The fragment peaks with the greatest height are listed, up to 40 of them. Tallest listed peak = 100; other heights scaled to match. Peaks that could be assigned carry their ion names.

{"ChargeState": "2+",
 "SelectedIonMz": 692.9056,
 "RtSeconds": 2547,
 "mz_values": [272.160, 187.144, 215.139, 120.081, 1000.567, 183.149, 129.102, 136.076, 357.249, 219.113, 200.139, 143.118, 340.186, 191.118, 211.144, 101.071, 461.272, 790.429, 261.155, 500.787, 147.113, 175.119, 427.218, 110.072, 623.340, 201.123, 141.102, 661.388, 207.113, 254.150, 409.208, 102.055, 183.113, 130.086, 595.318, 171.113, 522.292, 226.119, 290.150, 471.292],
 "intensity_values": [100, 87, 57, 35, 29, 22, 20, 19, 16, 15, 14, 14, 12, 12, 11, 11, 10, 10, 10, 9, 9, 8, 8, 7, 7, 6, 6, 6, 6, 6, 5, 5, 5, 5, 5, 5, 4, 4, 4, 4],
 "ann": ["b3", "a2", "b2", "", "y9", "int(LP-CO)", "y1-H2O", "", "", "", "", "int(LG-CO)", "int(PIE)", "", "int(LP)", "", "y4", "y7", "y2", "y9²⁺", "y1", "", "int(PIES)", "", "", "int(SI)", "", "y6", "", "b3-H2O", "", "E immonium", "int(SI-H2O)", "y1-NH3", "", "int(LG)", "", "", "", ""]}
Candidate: TLGLPIESITVNK - 99%
Modified residues: none
Elemental formula: C62H109N15O20
Error: -0.5 ppm
Share of listed intensity explained: 71%
Cleavages seen: 8 of 12
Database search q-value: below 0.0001
Protein: Exported pepdidase, putative zinc protease (VSAL_I0642, B6EGB2)
Residues: 938-950
Organism: Aliivibrio salmonicida
Observed mass: 1383.797 Da
Residues the ladder does not order: T1-L2, P5-I6, S8-I9, T10-V11

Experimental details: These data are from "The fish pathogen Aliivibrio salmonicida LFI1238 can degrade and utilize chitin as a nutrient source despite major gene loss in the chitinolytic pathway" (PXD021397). Taxon: Aliivibrio salmonicida LFI1238. Sample details: strain: LFI1238; medium: minimal medium with 1% beta-chitin as sole carbon source; time: mid-exponential phase. Digestion protease: trypsin. The mass spectrometer used was Q Exactive, with HCD as the fragmentation method.